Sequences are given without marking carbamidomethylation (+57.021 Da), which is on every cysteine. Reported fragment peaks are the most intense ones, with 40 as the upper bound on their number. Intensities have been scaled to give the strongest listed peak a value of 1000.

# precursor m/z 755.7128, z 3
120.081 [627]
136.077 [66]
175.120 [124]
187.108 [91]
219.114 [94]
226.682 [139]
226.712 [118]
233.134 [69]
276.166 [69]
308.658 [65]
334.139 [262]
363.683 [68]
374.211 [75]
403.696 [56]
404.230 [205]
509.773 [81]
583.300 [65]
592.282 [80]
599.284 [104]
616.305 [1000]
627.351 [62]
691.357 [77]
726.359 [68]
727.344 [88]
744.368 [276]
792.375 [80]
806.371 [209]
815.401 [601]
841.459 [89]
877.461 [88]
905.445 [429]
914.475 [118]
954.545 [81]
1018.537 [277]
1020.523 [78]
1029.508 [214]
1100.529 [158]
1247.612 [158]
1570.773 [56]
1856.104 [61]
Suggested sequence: M[Oxidation]LIAM[Oxidation]VDVIFADVAQPDQTR (confidence 0.99)
Modified residues: oxidation on M1 and oxidation on M5
Formula: C98H161N25O32S2
Precursor mass error: -0.7 ppm
Backbone bonds with an ion: 15 of 19
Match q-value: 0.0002
Organism: Homo sapiens
Residues whose order the peaks leave open: M1-I3, A4-M5, P16-D17
Assignments: 120.081 immonium F, 175.120 y1, 219.114 int. FA, 233.134 a2, 276.166 y2, 308.658 y5++, 334.139 int. FAD, 363.683 y6-H2O++, 374.211 b3, 404.230 y3, 592.282 b5, 599.284 y5-NH3, 616.305 y5, 691.357 b6, 726.359 y6-H2O, 727.344 y6-NH3, 744.368 y6, 806.371 b7, 815.401 y7, 841.459 b8-CH4SO, 877.461 a8, 905.445 b8, 914.475 y8, 1018.537 b9, 1029.508 y9, 1100.529 y10, 1247.612 y11

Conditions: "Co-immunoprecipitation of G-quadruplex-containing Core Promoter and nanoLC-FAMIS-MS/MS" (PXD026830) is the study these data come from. The analysed material came from Homo sapiens. Experimental condition: strain: HEK293T; material: nuclear extract; extract: pull-down with biotinylated G4-containing core promoter DNA; treatment: TMPyP4; dose: 20 µM. Protease used: trypsin. Instrument used: Orbitrap Exploris 480. Fragmentation used: HCD.